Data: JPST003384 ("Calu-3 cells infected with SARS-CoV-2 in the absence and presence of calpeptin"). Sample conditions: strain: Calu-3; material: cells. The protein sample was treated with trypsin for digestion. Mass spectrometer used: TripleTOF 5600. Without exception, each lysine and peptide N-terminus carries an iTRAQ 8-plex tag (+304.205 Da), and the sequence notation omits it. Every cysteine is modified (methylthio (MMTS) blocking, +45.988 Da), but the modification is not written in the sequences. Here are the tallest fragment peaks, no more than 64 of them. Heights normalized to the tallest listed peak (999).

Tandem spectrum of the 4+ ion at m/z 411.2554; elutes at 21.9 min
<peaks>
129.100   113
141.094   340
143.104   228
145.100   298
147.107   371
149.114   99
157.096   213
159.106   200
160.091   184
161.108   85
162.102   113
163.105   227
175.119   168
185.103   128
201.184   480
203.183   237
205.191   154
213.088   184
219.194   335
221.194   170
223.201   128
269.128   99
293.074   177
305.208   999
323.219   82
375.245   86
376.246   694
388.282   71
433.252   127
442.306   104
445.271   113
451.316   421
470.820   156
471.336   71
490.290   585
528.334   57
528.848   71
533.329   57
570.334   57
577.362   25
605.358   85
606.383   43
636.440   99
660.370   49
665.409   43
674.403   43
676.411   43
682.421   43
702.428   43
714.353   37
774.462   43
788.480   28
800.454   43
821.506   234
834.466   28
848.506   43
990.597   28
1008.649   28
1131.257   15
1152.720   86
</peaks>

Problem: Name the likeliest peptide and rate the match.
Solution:
1. ANPDGKK (high, 99%)

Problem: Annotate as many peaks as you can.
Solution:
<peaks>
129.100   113 [unassigned]
141.094   340 [unassigned]
143.104   228 [unassigned]
145.100   298 [unassigned]
147.107   371 [unassigned]
149.114   99 [unassigned]
157.096   213 [unassigned]
159.106   200 [unassigned]
160.091   184 [unassigned]
161.108   85 [unassigned]
162.102   113 [unassigned]
163.105   227 [unassigned]
175.119   168 [unassigned]
185.103   128 [unassigned]
201.184   480 [unassigned]
203.183   237 [unassigned]
205.191   154 [unassigned]
213.088   184 [unassigned]
219.194   335 [unassigned]
221.194   170 [unassigned]
223.201   128 [unassigned]
269.128   99 [unassigned]
293.074   177 [unassigned]
305.208   999 [whole tag]
323.219   82 [unassigned]
375.245   86 [unassigned]
376.246   694 [b1]
388.282   71 [unassigned]
433.252   127 [unassigned]
442.306   104 [y2^2]
445.271   113 [unassigned]
451.316   421 [y1]
470.820   156 [y3^2]
471.336   71 [unassigned]
490.290   585 [b2]
528.334   57 [y4^2]
528.848   71 [unassigned]
533.329   57 [unassigned]
570.334   57 [unassigned]
577.362   25 [unassigned]
605.358   85 [unassigned]
606.383   43 [unassigned]
636.440   99 [unassigned]
660.370   49 [unassigned]
665.409   43 [unassigned]
674.403   43 [unassigned]
676.411   43 [unassigned]
682.421   43 [unassigned]
702.428   43 [unassigned]
714.353   37 [unassigned]
774.462   43 [unassigned]
788.480   28 [unassigned]
800.454   43 [unassigned]
821.506   234 [precursor^2]
834.466   28 [unassigned]
848.506   43 [unassigned]
990.597   28 [unassigned]
1008.649   28 [unassigned]
1131.257   15 [unassigned]
1152.720   86 [y5]
</peaks>